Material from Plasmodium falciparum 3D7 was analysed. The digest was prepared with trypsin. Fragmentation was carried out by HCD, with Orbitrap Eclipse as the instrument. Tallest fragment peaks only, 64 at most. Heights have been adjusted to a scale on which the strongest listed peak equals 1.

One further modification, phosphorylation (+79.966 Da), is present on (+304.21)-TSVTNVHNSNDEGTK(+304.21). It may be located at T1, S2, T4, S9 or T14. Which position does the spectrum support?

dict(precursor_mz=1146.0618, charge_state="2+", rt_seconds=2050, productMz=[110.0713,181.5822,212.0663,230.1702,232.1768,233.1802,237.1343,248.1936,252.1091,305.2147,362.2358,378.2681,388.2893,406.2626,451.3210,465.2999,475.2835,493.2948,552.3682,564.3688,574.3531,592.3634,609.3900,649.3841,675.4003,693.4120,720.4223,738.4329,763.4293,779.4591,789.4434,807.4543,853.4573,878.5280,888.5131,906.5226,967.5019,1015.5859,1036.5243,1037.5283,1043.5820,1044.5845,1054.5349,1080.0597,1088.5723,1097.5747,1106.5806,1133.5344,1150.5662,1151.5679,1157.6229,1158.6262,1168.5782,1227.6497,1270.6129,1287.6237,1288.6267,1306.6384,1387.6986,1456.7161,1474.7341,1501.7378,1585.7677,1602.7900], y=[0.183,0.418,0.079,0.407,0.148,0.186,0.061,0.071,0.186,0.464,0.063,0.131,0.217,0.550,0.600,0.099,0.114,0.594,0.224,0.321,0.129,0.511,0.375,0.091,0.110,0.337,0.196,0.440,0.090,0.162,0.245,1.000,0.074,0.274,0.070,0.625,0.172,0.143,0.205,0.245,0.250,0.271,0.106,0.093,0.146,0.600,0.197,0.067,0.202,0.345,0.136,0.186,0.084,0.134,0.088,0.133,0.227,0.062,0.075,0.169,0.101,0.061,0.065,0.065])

The peptide is (+304.21)-TSVTNVHNS(+79.97)NDEGTK(+304.21); the site is S9. S9, not T4, is consistent with b4 at 693.4120, b5 at 807.4543 and b6 at 906.5226. A fit to y2 at 552.3682, y3 at 609.3900 and y4 at 738.4329 is obtained with S9 and not with T14. The modification must be on S9, not on S2, to fit b2 at 493.2948, b5 at 807.4543 and b6 at 906.5226.

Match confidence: 0.99
Labelled peaks: imm. H 110.0713; internal VH 237.1343; internal HN 252.1091; whole tag 305.2147; a1 378.2681; b1 406.2626; y1 451.3210; a2 465.2999; b2-18 475.2835; b2 493.2948; y2 552.3682; a3 564.3688; b3-18 574.3531; b3 592.3634; y3 609.3900; b4-18 675.4003; b4 693.4120; y4-18 720.4223; y4 738.4329; a5 779.4591; b5-18 789.4434; b5 807.4543; y5 853.4573; a6 878.5280; b6-18 888.5131; b6 906.5226; y6 967.5019; a7 1015.5859; y7-98 1036.5243; y7-98 13C 1037.5283; b7 1043.5820; b7 13C 1044.5845; y8-98 1150.5662; b8 1157.6229; b8 13C 1158.6262; y9-98 1287.6237